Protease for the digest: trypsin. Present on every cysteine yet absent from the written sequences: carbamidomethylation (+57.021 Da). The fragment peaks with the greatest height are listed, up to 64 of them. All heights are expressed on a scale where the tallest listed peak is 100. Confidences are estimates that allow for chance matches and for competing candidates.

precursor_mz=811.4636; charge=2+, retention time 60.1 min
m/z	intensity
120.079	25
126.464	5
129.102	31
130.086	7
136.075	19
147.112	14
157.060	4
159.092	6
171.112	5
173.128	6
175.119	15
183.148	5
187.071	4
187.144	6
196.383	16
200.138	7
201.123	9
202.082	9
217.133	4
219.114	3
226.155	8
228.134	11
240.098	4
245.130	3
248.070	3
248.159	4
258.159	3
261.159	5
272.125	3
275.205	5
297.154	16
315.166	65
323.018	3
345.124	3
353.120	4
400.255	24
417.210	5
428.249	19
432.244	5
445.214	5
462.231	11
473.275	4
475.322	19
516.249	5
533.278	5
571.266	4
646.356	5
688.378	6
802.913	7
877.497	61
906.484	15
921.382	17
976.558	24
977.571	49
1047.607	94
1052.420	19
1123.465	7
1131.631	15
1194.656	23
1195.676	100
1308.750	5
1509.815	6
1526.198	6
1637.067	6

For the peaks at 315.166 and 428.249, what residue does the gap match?
The gap amounts to 113.083; the matching residue is leucine or isoleucine (L/I) at residue mass 113.084.

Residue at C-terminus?
Lysine, written K.

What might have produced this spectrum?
{"ISNLFAVSSLDSLKK": 0.99}

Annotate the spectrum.
mz,ion
120.079,Imm-F
129.102,y1-H2O
130.086,y1-NH3
147.112,y1
171.112,int. AV
173.128,a2
200.138,int. NL-CO
201.123,b2
202.082,int. SN
219.114,int. FA
228.134,int. NL
261.159,int. LF
275.205,y2
297.154,b3-H2O
315.166,b3
400.255,a4
428.249,b4
462.231,int. SNLF
475.322,y4
646.356,b6
877.497,y8
976.558,y9
1047.607,y10
1194.656,y11

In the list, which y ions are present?
y1, y2, y4, y8, y9, y10 and y11.

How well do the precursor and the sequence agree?
m/z calculated: 811.4616. Resulting error: +2.4 ppm.